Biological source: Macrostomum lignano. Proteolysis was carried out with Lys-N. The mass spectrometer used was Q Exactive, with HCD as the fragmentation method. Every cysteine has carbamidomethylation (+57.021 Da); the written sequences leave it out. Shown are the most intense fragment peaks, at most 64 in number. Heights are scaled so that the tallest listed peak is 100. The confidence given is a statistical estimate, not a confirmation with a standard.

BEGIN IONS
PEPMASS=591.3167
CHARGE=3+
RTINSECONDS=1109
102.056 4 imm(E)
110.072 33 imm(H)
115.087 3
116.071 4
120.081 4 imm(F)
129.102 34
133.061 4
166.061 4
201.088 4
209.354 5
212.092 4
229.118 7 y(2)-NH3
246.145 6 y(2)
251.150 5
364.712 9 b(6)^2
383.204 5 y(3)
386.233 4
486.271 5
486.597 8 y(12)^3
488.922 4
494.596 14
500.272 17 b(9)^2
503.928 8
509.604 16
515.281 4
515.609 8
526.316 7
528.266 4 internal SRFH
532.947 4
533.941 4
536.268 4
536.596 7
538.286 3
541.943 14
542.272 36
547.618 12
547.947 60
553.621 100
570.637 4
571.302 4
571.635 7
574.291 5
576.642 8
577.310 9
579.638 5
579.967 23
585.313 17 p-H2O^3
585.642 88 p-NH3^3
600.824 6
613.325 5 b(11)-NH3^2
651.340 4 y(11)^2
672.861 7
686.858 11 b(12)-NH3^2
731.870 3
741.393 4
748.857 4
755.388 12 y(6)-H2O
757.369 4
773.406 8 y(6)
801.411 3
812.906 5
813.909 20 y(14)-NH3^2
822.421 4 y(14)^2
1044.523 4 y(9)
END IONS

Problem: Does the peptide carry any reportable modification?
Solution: No modification to report.

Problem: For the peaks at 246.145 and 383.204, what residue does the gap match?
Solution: gap=137.059; residue=histidine (H); residue mass=137.059

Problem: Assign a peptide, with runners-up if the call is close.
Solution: KGERTRAAESRFHNL [0.99]